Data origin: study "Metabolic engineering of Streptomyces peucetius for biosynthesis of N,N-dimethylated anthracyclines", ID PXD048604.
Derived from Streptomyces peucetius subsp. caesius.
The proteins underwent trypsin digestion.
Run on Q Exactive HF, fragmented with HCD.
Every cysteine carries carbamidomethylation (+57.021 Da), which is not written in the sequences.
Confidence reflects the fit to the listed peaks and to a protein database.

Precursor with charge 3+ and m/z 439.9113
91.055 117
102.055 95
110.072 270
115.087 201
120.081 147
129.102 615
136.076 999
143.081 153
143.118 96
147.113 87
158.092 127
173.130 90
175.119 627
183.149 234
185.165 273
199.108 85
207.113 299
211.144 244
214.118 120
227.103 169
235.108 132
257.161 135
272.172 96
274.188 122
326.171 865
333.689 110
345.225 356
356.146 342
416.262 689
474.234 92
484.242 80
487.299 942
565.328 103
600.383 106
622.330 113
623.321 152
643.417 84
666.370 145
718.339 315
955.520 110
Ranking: {"YAKPEEIAAAVR": "confident"}
Elemental formula: C59H96N16O18; Calculated monoisotopic mass: 1316.7089 Da; Intensity explained: 61%; Cleavages seen: 8 of 11; Source protein: 3-oxoacyl-[acyl-carrier-protein] reductase (fabG, A0ABY6I601); Residues: 203-214; Protein's organism: Streptomyces peucetius; Precursor neutral mass: 1316.712 Da; Order not shown by the fragments: Y1-A2, P4-E6
Fragment assignments: {"imm E": 102.055, "internal AA-CO": 115.087, "imm Y": 136.076, "internal AA": 143.081, "y1-NH3": 158.092, "y1": 175.119, "internal PE-CO": 199.108, "a2": 207.113, "internal AAA": 214.118, "internal PE": 227.103, "b2": 235.108, "y2-NH3": 257.161, "y2": 274.188, "y3": 345.225, "internal PEE": 356.146, "y4": 416.262, "internal KPEE": 484.242, "y5": 487.299, "y6": 600.383, "b6": 718.339, "y9": 955.520}